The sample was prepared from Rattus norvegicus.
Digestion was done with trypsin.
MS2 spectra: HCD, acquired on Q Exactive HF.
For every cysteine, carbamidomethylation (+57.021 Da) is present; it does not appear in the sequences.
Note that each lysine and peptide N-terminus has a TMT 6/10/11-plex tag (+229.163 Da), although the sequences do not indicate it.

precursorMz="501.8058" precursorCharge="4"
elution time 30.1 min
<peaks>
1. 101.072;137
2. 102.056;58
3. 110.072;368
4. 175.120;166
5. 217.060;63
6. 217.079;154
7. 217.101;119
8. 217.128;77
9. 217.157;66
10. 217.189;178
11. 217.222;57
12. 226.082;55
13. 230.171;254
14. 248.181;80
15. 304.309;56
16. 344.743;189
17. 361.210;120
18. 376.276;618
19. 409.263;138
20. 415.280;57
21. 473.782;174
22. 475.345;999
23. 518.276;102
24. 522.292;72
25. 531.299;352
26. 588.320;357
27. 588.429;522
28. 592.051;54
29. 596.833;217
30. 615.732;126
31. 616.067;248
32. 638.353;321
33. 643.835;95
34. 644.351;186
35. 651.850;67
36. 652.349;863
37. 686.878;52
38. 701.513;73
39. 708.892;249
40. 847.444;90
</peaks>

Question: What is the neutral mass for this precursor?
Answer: 2003.194 Da; that is (m/z − 1.00728) times 4.

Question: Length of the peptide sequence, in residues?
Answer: Peptide length = 11 residues.

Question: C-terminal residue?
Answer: Lysine (K)

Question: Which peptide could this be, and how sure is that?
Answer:
1) TKEEDNQLIVK [99%]

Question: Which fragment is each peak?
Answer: y(2) = 475.345 | b(7)++ = 652.349 | y(1) = 376.276 | y(3) = 588.429 | b(6)++ = 588.320 | b(5)++ = 531.299 | intact tag = 230.171 | b(8)++ = 708.892 | b(2)++ = 344.743 | b(4)++ = 473.782 | b(3)++ = 409.263 | Imm-Q = 101.072 | b(7)-NH3++ = 643.835 | y(4) = 701.513 | b(5)-H2O++ = 522.292 | Imm-E = 102.056